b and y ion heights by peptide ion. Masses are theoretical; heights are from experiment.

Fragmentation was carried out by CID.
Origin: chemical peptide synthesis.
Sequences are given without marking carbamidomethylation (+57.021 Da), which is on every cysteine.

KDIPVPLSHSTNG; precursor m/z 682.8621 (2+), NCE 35
244.129; 50 "b2" | 357.213; 160 "b3"
358.172; 30 "y7++" | 378.162; 20 "y4"
406.698; 10 "y8++" | 454.266; 20 "b4"
494.285; 30 "b9++" | 504.759; 20 "y10++"
515.221; 70 "y5" | 537.801; 40 "b10++"
553.334; 550 "b5" | 561.301; 20 "y11++"
588.325; 80 "b11++" | 602.253; 140 "y6"
618.815; 10 "y12++" | 645.346; 230 "b12++"
650.387; 60 "b6" | 715.337; 20 "y7"
763.471; 140 "b7" | 812.390; 1000 "y8"
850.503; 70 "b8" | 911.458; 40 "y9"
987.562; 90 "b9" | 1008.511; 470 "y10"
1074.594; 30 "b10" | 1121.595; 80 "y11"
1175.642; 20 "b11" | 1236.622; 80 "y12"

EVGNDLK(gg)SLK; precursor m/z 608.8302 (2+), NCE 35
229.118; 70 "b2" | 260.197; 90 "y2"
347.229; 980 "y3" | 400.183; 30 "b4"
409.243; 10 "y6++" | 466.264; 110 "y7++"
479.235; 50 "b8++" | 494.775; 1000 "y8++"
515.210; 60 "b5" | 544.309; 220 "y9++"
589.367; 460 "y4" | 628.294; 30 "b6"
702.451; 530 "y5" | 817.478; 450 "y6"
870.432; 150 "b7" | 931.521; 90 "y7"
957.464; 20 "b8" | 988.542; 620 "y8"
1070.548; 120 "b9"

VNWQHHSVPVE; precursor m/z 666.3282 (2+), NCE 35
247.129; 30 "y2" | 344.182; 650 "y3"
400.198; 20 "b3" | 443.250; 40 "y4"
494.741; 100 "b8++" | 528.257; 20 "b4"
543.267; 150 "b9++" | 559.773; 50 "y9++"
592.802; 580 "b10++" | 616.794; 50 "y10++"
802.374; 40 "b6" | 804.400; 60 "y7"
889.406; 60 "b7" | 932.458; 20 "y8"
988.475; 1000 "b8" | 1118.538; 30 "y9"

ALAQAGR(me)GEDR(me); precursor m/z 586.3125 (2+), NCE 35
185.128; 60 "b2" | 189.135; 320 "y1"
256.166; 40 "b3" | 304.162; 230 "y2"
330.675; 10 "y5++" | 341.703; 50 "b7++"
359.186; 180 "y6++" | 370.214; 10 "b8++"
384.224; 50 "b4" | 394.704; 30 "y7++"
434.735; 10 "b9++" | 455.261; 50 "b5"
458.733; 70 "y8++" | 490.226; 110 "y4"
492.249; 20 "b10++" | 494.252; 100 "y9++"
512.283; 50 "b6" | 550.794; 30 "y10++"
660.342; 10 "y5" | 682.399; 50 "b7"
788.401; 10 "y7" | 868.464; 290 "b9"
983.490; 1000 "b10"

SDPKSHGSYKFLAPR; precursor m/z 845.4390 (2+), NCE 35
343.209; 10 "y3" | 588.320; 10 "y10++"
603.361; 30 "y5" | 617.796; 20 "b11++"
631.836; 40 "y11++" | 731.456; 10 "y6"
744.410; 1000 "y13++" | 801.923; 30 "y14++"
981.552; 10 "y8" | 1038.573; 40 "y9"
1175.632; 40 "y10" | 1262.664; 50 "y11"
1347.669; 10 "b12"

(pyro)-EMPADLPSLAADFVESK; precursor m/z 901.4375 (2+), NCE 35
340.133; 10 "b3" | 363.187; 30 "y3"
411.170; 10 "b4" | 462.256; 20 "y4"
526.197; 400 "b5" | 582.301; 10 "y11++"
609.324; 20 "y5" | 638.843; 30 "y12++"
639.281; 440 "b6" | 724.351; 70 "y6"
736.333; 10 "b7" | 780.401; 450 "y15++"
795.388; 140 "y7" | 866.425; 260 "y8"
936.450; 30 "b9" | 979.509; 20 "y9"
1007.487; 50 "b10" | 1066.542; 10 "y10"
1078.524; 30 "b11" | 1163.594; 1000 "y11"
1276.678; 50 "y12" | 1340.619; 10 "b13"
1391.705; 20 "y13" | 1439.688; 40 "b14"

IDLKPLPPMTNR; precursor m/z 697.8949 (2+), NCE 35
342.202; 30 "b3" | 358.181; 50 "y6++"
463.250; 50 "y8++" | 470.297; 20 "b4"
527.297; 50 "y9++" | 567.350; 20 "b5"
583.839; 340 "y10++" | 610.839; 30 "b11++"
618.303; 20 "y5" | 641.353; 20 "y11++"
680.434; 120 "b6" | 715.356; 190 "y6"
828.440; 20 "y7" | 874.540; 10 "b8"
925.492; 1000 "y8" | 1053.587; 10 "y9"

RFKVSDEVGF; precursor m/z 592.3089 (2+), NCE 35
223.108; 230 "y2" | 304.177; 20 "b2"
309.690; 20 "b5++" | 322.176; 80 "y3"
367.203; 250 "b6++" | 431.725; 280 "b7++"
432.272; 110 "b3" | 440.724; 30 "y8++"
451.219; 110 "y4" | 481.259; 1000 "b8++"
509.769; 560 "b9++" | 514.258; 50 "y9++"
531.340; 280 "b4" | 566.246; 20 "y5"
618.372; 50 "b5" | 653.278; 30 "y6"
733.399; 530 "b6" | 752.346; 20 "y7"
862.442; 410 "b7" | 961.510; 340 "b8"
1018.532; 100 "b9"